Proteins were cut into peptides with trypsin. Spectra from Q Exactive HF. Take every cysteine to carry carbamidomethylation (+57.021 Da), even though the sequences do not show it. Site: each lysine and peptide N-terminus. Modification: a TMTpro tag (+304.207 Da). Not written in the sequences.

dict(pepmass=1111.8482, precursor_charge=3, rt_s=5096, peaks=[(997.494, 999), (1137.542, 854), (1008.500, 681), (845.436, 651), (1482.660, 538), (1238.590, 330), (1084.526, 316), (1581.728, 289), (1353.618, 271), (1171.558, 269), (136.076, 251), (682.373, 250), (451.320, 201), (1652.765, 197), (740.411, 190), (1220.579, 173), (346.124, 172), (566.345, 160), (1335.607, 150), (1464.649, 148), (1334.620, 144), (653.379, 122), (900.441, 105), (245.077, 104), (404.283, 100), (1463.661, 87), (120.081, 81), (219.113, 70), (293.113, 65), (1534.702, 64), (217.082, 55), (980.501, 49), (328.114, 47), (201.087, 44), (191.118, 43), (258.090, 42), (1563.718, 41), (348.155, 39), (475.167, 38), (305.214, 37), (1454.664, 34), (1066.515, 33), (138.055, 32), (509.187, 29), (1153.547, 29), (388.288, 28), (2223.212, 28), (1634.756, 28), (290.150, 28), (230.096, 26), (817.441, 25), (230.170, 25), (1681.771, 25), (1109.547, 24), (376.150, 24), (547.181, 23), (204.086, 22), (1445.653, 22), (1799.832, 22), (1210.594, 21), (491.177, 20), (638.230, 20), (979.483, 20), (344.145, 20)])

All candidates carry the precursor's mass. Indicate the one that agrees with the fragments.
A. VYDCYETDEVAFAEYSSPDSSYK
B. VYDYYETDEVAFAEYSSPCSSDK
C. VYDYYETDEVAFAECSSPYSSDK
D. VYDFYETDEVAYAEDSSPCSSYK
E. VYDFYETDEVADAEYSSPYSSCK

B
b and y ions matched to peaks: 3 for A, 23 for B, 19 for C, 7 for D and 3 for E.

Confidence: 0.99
Peak assignments: y1 (451.320), y2 (566.345), y3 (653.379), y4 (740.411), y5 (900.441), y6 (997.494), y7 (1084.526), y8 (1171.558), y9 (1334.620), y10 (1463.661), y11 (1534.702), y12 (1681.771), b1 (404.283), b3 (682.373), b4 (845.436), b5 (1008.500), b6 (1137.542), b7 (1238.590), b8 (1353.618), b9 (1482.660), b10 (1581.728), b11 (1652.765), b12 (1799.832), y6-H2O (979.483), y7-H2O (1066.515), y8-H2O (1153.547), y10-H2O (1445.653), b7-H2O (1220.579), b8-H2O (1335.607), b9-H2O (1464.649), b10-H2O (1563.718), b11-H2O (1634.756), a4 (817.441), a5 (980.501), a6 (1109.547), a7 (1210.594), a9 (1454.664), internal AF-CO (191.118), internal AE (201.087), internal TD (217.082), internal AF (219.113), internal PC-CO (230.096), internal DE (245.077), internal PC (258.090), internal AFA (290.150), internal YE (293.113), internal ETD-H2O (328.114), internal DEV (344.145), internal ETD (346.124), internal FAE (348.155), internal ETDE (475.167), internal YETD (509.187), internal PCSSD (547.181), imm F (120.081), imm Y (136.076), intact tag (305.214)